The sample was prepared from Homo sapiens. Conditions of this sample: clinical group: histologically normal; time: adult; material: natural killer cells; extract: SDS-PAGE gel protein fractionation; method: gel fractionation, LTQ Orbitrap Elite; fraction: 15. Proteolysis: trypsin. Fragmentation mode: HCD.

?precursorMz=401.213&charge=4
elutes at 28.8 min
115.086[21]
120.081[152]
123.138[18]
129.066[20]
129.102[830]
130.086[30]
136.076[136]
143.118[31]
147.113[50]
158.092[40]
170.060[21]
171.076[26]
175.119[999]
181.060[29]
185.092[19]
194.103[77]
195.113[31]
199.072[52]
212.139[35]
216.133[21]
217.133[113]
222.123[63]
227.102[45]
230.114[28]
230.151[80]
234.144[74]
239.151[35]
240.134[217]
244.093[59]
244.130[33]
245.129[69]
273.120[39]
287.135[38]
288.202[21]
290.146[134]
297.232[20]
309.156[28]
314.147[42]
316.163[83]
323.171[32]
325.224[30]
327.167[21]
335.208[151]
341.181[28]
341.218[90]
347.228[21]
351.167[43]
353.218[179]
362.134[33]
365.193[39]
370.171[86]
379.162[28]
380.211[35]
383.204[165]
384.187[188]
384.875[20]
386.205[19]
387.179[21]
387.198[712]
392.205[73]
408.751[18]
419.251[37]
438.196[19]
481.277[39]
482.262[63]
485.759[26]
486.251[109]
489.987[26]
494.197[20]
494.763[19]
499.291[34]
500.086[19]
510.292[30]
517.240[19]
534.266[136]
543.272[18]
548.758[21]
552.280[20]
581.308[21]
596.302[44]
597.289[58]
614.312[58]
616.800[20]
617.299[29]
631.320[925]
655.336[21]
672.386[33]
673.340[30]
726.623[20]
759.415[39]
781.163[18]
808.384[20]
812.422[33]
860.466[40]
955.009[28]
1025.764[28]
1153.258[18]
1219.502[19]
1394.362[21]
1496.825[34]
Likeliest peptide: QKLEDQTKPFPDR
Confidence: almost certain, 99%
Modified residues: none
Formula: C70H112N20O23
Calculated mass: 1600.8209 Da
Share of listed intensity explained: 60%
Backbone bonds with an ion: 11 of 12
From protein: Runt-related transcription factor 3 (RUNX3, Q13761)
Species: Homo sapiens
Neutral mass: 1600.823 Da
Fragment assignments: [(120.081, "b2-H2O(2+)"), (158.092, "y1-NH3"), (175.119, "y1"), (194.103, "y3(2+)"), (212.139, "internal-TK-H2O"), (217.133, "internal-PF-CO"), (230.114, "internal-QT"), (230.151, "internal-TK"), (239.151, "b2-H2O"), (240.134, "b2-NH3"), (244.093, "internal-DQ"), (245.129, "internal-PF"), (273.120, "y2-NH3"), (290.146, "y2"), (316.163, "y5(2+)"), (353.218, "b3-NH3"), (370.171, "y3-NH3"), (380.211, "y6(2+)"), (387.198, "y3"), (481.277, "b4-H2O"), (482.262, "b4-NH3"), (485.759, "y8-H2O(2+)"), (486.251, "y8-NH3(2+)"), (494.763, "y8(2+)"), (499.291, "b4"), (517.240, "y4-NH3"), (534.266, "y4"), (543.272, "y9-H2O(2+)"), (552.280, "y9(2+)"), (596.302, "b5-H2O"), (597.289, "b5-NH3"), (614.312, "b5"), (616.800, "y10(2+)"), (617.299, "y10(2+) iso1"), (631.320, "y5"), (673.340, "y11(2+)"), (759.415, "y6"), (860.466, "y7")]